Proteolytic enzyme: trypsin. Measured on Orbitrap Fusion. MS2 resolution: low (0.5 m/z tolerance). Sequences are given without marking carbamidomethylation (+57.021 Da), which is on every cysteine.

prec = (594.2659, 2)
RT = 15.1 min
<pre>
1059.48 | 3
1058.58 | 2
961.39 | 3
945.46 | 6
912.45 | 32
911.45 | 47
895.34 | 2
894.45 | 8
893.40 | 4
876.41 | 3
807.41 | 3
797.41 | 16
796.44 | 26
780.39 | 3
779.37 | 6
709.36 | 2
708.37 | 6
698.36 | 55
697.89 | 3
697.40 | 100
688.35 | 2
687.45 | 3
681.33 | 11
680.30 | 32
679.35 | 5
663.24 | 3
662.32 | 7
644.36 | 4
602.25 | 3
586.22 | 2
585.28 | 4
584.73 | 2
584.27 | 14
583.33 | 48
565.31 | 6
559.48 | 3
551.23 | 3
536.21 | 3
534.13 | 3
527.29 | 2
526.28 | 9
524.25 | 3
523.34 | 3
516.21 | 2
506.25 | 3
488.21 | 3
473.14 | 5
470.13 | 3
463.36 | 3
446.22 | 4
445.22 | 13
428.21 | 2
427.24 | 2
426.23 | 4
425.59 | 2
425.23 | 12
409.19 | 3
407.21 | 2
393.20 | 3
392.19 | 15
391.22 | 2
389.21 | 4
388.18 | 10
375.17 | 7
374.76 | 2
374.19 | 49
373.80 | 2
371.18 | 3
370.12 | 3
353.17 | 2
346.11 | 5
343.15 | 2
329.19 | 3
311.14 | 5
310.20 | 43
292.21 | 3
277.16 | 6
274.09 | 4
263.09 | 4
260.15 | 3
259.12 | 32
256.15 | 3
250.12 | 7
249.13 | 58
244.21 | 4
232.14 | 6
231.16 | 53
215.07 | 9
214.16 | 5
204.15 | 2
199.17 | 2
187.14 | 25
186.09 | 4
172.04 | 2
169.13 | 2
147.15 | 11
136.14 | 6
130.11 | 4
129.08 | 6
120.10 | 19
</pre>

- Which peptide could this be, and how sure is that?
  EFDVNGTDYK
Estimated probability: 0.99

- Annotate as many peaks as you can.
  * 147.15 = y1
* 310.20 = y2
* 425.23 = y3
* 526.28 = y4
* 583.33 = y5
* 697.40 = y6
* 796.44 = y7
* 911.45 = y8
* 1058.58 = y9
* 277.16 = b2
* 392.19 = b3
* 662.32 = b6
* 407.21 = y3-H2O
* 565.31 = y5-H2O
* 679.35 = y6-H2O
* 680.30 = y6-NH3
* 779.37 = y7-NH3
* 893.40 = y8-H2O
* 894.45 = y8-NH3
* 259.12 = b2-H2O
* 374.19 = b3-H2O
* 473.14 = b4-H2O
* 644.36 = b6-H2O
* 249.13 = a2
* 120.10 = F immonium
* 136.14 = Y immonium
* 393.20 = b3 iso1
* 527.29 = y4 iso1
* 584.27 = y5 iso1
* 663.24 = b6 iso1
* 681.33 = y6-NH3 iso1
* 780.39 = y7-NH3 iso1
* 797.41 = y7 iso1
* 895.34 = y8-NH3 iso1
* 912.45 = y8 iso1

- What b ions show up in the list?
  b2, b3 and b6.

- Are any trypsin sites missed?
  None.

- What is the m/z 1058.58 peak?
  The annotation at m/z 1058.58 is y9, which stands for the last 9 residues (FDVNGTDYK), charge 1+.

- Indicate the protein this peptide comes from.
  Uncharacterized protein (Nmar_0835, A9A5M0), residues 5 to 14.